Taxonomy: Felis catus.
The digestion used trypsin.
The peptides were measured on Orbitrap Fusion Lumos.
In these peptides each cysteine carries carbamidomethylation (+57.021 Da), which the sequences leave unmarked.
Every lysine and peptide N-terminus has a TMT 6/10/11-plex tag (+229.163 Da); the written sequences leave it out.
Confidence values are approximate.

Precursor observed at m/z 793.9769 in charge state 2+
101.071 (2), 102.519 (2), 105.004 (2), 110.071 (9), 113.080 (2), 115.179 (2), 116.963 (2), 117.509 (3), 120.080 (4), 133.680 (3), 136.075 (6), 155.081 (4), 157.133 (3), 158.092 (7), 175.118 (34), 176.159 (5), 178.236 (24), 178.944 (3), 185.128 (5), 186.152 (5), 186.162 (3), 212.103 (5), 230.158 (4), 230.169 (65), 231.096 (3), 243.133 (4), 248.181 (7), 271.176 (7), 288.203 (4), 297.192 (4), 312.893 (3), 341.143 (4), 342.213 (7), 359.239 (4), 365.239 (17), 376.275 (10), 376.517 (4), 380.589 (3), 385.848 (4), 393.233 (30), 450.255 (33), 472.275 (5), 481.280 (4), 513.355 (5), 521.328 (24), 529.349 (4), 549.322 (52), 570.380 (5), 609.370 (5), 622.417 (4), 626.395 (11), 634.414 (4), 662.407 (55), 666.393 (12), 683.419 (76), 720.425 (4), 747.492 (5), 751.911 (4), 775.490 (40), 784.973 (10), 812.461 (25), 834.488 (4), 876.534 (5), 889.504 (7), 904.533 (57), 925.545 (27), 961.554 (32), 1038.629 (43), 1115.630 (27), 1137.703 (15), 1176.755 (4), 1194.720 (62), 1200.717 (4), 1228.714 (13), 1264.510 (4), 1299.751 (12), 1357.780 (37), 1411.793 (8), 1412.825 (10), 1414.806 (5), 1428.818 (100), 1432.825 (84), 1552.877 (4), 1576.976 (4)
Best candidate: YGVLLEGPGIALR
Estimated confidence: near certain, 99%
Other possibilities: none in contention
Mods: only the fixed ones
Formula: C71[13C]4H124N17[15N]O19
Theoretical neutral mass: 1585.9395 Da
Error: -0.1 ppm
Explained intensity: 68%
Source protein: Thioredoxin-dependent peroxide reductase, mitochondrial (PRDX3, A0ABI7WRS3)
Protein positions: 173-185
Organism: Felis catus
Neutral mass: 1585.939 Da
Cleavage: one end was not made by the enzyme
Annotated peaks: [(683.419, "y7"), (230.169, "whole tag"), (1194.720, "y12"), (904.533, "b6"), (662.407, "b4"), (549.322, "b3"), (1038.629, "y10"), (775.490, "b5"), (175.118, "y1"), (450.255, "b2"), (961.554, "b7"), (393.233, "b1"), (925.545, "y9"), (1115.630, "b9"), (812.461, "y8"), (521.328, "a3"), (365.239, "a1"), (1137.703, "y11"), (1228.714, "b10"), (666.393, "y7-17"), (1299.751, "b11"), (626.395, "y6"), (784.973, "precursor-18(2+)"), (1412.825, "b12"), (271.176, "y2-17"), (158.092, "y1-17"), (342.213, "y7(2+)"), (136.075, "Y immonium"), (185.128, "int. IA"), (747.492, "a5"), (212.103, "int. GPG"), (609.370, "y6-17"), (876.534, "a6"), (288.203, "y2"), (341.143, "int. EGPG"), (359.239, "y3"), (1200.717, "a10"), (155.081, "int. GP"), (634.414, "a4"), (529.349, "y5"), (243.133, "int. LE"), (157.133, "int. IA-28")]